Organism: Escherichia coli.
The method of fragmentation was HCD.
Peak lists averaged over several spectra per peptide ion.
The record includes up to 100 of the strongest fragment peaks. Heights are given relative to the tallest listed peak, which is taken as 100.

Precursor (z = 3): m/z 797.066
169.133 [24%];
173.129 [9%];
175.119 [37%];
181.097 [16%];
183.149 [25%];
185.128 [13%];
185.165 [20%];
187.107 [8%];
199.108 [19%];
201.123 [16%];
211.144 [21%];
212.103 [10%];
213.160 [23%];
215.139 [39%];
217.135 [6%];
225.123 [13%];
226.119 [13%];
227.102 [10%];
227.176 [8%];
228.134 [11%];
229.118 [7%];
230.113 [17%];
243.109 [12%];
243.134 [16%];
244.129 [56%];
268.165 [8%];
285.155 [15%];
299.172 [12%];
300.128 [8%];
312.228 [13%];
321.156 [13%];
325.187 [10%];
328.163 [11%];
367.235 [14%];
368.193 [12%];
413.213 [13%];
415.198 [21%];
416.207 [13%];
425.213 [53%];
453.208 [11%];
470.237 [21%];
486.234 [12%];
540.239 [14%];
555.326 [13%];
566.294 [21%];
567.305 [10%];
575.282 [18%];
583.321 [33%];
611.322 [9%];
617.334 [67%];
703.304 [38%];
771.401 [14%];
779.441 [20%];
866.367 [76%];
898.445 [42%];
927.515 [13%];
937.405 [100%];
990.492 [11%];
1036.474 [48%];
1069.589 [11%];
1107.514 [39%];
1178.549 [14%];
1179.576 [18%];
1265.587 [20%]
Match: AVQNGIPVPTFSAAVAYYDSYR
Posterior probability: 99%
PTMs: none | Formula: C110H161N27O33 | Calculated mass: 2388.1750 Da | Backbone bonds with an ion: 15 of 21
Marked peaks:
  175.119 y1
  181.097 internal PT-18
  183.149 internal IP-28
  199.108 internal PT
  211.144 internal IP
  212.103 internal SAA-18
  228.134 internal VQ
  230.113 internal SAA
  243.109 internal QN
  268.165 internal GIP
  285.155 internal NGI
  299.172 b3
  300.128 internal QNG
  321.156 y2-17
  367.235 internal GIPV
  413.213 b4
  425.213 y3
  453.208 b5-17
  470.237 b5
  540.239 y4
  555.326 a6
  566.294 b6-17
  567.305 b6-17 isotope
  575.282 internal PTFSAA
  583.321 b6
  703.304 y5
  779.441 b8
  866.367 y6
  937.405 y7
  1036.474 y8
  1107.514 y9
  1178.549 y10
  1265.587 y11